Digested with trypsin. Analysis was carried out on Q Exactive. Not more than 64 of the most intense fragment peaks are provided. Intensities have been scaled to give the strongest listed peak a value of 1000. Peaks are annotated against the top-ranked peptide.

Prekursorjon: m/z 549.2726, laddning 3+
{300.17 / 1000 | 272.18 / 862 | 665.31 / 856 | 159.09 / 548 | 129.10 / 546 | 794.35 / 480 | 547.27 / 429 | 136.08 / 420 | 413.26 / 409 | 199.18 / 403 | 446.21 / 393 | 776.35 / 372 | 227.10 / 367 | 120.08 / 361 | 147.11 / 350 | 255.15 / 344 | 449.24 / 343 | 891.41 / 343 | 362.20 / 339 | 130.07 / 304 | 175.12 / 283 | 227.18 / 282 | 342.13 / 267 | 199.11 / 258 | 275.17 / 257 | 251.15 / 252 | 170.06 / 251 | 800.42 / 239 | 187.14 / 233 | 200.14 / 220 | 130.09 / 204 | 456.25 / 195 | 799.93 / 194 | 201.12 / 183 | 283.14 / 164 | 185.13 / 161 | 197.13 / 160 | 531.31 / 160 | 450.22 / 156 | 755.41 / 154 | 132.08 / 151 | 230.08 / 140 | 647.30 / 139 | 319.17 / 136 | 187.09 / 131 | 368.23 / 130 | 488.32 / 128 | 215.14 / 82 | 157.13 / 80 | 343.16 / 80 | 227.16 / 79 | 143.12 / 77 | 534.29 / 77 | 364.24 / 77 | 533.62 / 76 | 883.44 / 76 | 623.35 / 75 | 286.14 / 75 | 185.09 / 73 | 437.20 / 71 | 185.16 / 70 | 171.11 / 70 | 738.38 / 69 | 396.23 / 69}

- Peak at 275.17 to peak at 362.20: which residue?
  The gap amounts to 87.03; the matching residue is serine (S) at residue mass 87.03.

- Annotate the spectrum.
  {"y_1": 147.11, "y_3": 275.17, "y_4": 362.20, "y_5": 449.24, "y_7": 665.31, "y_8": 794.35, "y_9": 891.41, "y_9++": 446.21, "b_2": 300.17, "b_3": 413.26, "b_6": 755.41, "y_1-H2O": 129.10, "y_1-NH3": 130.09, "y_2-NH3": 201.12, "y_7-H2O": 647.30, "y_8-H2O": 776.35, "y_9-H2O++": 437.20, "b_5-NH3": 623.35, "b_6-NH3": 738.38, "a_2": 272.18, "int. PE-CO": 199.11, "int. LL-CO": 199.18, "int. PE": 227.10, "int. LL": 227.18, "int. ND": 230.08, "int. DPE": 342.13, "int. LND": 343.16, "int. LLND": 456.25, "immonium W": 159.09}

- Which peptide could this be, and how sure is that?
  {"WLLLNDPEDTSSGAK": 0.99}

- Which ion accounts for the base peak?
  The identity of the m/z 300.17 peak is b_2: the first 2 residues (WL), charge 1+.